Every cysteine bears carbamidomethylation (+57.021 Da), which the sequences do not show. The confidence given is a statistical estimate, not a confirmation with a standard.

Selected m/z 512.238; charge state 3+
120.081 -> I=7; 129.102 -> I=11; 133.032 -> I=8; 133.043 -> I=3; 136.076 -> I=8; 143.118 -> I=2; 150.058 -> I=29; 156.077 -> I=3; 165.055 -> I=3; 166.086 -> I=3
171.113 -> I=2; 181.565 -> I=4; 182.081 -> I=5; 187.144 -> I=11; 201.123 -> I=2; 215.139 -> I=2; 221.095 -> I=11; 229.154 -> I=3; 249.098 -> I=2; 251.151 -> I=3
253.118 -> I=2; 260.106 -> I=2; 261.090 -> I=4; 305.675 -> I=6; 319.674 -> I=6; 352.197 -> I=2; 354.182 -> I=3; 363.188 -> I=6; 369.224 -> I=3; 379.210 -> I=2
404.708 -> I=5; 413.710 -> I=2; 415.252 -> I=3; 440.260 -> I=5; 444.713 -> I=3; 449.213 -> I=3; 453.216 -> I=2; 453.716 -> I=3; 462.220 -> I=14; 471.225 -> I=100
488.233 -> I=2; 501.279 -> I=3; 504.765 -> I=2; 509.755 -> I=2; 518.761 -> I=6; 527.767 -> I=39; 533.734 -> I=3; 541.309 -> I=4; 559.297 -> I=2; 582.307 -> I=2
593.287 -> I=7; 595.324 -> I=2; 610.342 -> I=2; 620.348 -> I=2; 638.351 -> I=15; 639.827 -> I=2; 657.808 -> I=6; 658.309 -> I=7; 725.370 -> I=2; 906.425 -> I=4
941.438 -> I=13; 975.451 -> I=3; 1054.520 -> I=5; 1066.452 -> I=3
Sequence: VRASSHSTDLMEAM
Estimated confidence: 99%
Close rivals: none
Molecular formula: C61H103N19O23S2 | Calculated monoisotopic mass: 1533.6916 Da | Share of listed intensity explained: 63% | Protein: Isoform M1 of Pyruvate kinase PKM (PKM, P14618-2) | Taxon: Homo sapiens | Peptide ends: one end was not made by the enzyme | Stretches of unproven order: V1-S5
Ions assigned:
  471.225 b(9) 2+
  527.767 b(10) 2+
  150.058 y(1)
  462.220 b(9)-H2O 2+
  941.438 b(9)
  221.095 y(2)
  658.309 b(12) 2+ isotope
  593.287 b(11) 2+
  120.081 b(2)-NH3 2+
  363.188 b(7) 2+
  518.761 b(10)-H2O 2+
  319.674 b(6) 2+
  657.808 b(12) 2+
  1054.520 b(10)
  404.708 b(8)-H2O 2+
  261.090 int. ME
  501.279 b(5)
  354.182 b(7)-H2O 2+
  725.370 b(7)
  413.710 b(8) 2+

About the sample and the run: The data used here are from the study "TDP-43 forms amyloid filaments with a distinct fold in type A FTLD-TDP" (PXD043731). Organism: Homo sapiens. Digestion: chymotrypsin. Spectra were recorded on Orbitrap Eclipse using HCD fragmentation.